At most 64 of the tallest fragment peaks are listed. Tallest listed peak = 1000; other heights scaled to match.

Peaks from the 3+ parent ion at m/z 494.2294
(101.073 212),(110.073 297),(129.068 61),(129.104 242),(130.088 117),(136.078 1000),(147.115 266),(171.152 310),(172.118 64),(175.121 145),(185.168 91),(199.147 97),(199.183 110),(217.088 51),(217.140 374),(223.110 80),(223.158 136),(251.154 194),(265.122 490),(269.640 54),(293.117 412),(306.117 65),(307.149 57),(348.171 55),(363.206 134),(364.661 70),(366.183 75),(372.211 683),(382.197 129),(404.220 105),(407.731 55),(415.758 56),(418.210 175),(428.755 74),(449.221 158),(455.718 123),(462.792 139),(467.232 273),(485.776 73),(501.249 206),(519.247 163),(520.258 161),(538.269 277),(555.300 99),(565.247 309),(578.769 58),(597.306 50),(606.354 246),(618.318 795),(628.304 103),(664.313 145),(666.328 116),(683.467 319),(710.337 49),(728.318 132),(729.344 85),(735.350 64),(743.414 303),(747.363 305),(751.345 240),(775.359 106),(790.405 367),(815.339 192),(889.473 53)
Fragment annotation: 175.121 [y1 +R], 418.210 [y3 +NE], 565.247 [y4 +M(ox)], 728.318 [y5 +Y], 364.661 [y5^2], 815.339 [y6 +S], 251.154 [b2 +HI], 366.183 [b3 +D], 467.232 [b4 +T], 538.269 [b5 +A], 269.640 [b5^2], 666.328 [b6 +Q], 501.249 [y4-CH4SO], 664.313 [y5-CH4SO], 751.345 [y6-CH4SO], 348.171 [b3-H2O], 449.221 [b4-H2O], 520.258 [b5-H2O], 735.350 [b7-H2O], 223.158 [a2], 101.073 [imm. Q], 110.073 [imm. H], 136.078 [imm. Y]
Assignment: HIDTAQSYM(ox)NER
Reliability: secure
Other candidates: none close
Precursor mass error: +16.9 ppm | Intensity explained: 38% | Bond coverage: 9 of 11 | Protein's organism: Carnobacterium maltaromaticum | Order taken from the database: H1-I2, N10-E11

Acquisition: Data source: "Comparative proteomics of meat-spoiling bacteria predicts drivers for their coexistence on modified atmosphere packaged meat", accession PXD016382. Sample details: material: bacterial cells; medium: meat simulation medium; time: exponential growth phase. Protease used: trypsin. MS instrument: Q Exactive HF-X | fragmentation: HCD.